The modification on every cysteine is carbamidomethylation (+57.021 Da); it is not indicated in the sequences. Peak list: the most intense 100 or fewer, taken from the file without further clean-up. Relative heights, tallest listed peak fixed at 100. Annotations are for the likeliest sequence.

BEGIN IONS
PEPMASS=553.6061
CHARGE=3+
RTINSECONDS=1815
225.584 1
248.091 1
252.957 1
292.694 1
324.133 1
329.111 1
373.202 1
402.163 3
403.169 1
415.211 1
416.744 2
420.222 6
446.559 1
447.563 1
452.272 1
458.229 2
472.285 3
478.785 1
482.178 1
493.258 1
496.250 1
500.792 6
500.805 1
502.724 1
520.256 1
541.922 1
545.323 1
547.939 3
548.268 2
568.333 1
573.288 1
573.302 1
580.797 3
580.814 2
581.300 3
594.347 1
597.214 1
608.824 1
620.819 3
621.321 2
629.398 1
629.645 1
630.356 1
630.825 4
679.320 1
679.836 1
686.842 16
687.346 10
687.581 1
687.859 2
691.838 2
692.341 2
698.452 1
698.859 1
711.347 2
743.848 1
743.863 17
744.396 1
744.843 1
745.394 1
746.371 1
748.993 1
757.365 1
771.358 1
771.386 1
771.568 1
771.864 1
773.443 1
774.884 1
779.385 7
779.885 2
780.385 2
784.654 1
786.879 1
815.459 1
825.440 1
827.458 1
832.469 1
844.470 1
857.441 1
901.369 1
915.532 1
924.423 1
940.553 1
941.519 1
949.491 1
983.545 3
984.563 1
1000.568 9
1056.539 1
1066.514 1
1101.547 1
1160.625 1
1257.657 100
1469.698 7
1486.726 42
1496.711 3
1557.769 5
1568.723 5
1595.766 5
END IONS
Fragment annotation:
mz,ion
472.285,y4
832.469,y7
416.744,y7^2
1000.568,y9
500.792,y9^2
580.797,y10^2
1257.657,y11
686.842,y12^2
458.229,y12^3
1486.726,y13
743.863,y13^2
496.250,y13^3
1557.769,y14
779.385,y14^2
402.163,b4
815.459,y7-17
983.545,y9-17
620.819,y11-17^2
1469.698,y13-17
547.939,precursor-17^3
403.169,b4 13C
548.268,precursor-17^3 13C
581.300,y10^2 13C
621.321,y11-17^2 13C
687.346,y12^2 13C
779.885,y14^2 13C
780.385,y14^2 13C2
Interpretation: TANDPCPAGFRVPTR
How sure: very strong
Modified residues: only the fixed ones | Molecular formula: C70H111N23O22S | Theoretical neutral mass: 1657.7995 Da | Mass error: -1.8 ppm | Share of listed intensity explained: 76% | Observed mass: 1657.796 Da | Stretches of unproven order: P7-A8, G9-R11, V12-R15

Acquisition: The analysed material came from Chryseobacterium nematophagum. Experimental condition: material: culture supernatant (secreted proteins); genotype: wild type; time: overnight culture; extract: TCA precipitation. The peptides result from digestion with trypsin. The instrument in this experiment was timsTOF HT.